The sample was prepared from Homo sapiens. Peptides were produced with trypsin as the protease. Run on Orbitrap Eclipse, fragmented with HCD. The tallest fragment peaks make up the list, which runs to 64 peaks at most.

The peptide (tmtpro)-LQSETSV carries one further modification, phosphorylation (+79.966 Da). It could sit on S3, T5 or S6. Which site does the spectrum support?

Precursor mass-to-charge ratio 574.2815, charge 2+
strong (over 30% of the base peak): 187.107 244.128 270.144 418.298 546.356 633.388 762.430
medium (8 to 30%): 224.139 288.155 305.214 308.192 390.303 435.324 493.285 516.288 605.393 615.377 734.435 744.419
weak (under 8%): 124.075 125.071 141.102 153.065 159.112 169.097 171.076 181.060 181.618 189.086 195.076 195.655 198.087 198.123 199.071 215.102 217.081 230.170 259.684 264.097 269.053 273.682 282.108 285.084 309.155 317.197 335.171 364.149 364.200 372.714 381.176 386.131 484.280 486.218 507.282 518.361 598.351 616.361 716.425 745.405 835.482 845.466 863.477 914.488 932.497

S6 is the modified position, so the peptide reads (tmtpro)-LQSETS(ph)V. The ions y2 at 285.084 and b5 at 863.477 fit S6 and not T5. S6 fits b3 at 633.388, b4 at 762.430 and b5 at 863.477; the alternative, S3, fails to.

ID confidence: 0.99
Ions assigned:
  187.107 y2-H3PO4
  189.086 int SE-CO
  199.071 int SE-H2O
  217.081 int SE
  269.053 int TS(ph)
  285.084 y2
  288.155 y3-H3PO4
  305.214 cleaved tag
  386.131 y3
  390.303 a1
  418.298 b1
  518.361 a2
  546.356 b2
  605.393 a3
  615.377 b3-H2O
  616.361 b3-NH3
  633.388 b3
  734.435 a4
  744.419 b4-H2O
  745.405 b4-NH3
  762.430 b4
  835.482 a5
  845.466 b5-H2O
  863.477 b5
  932.497 b6-H3PO4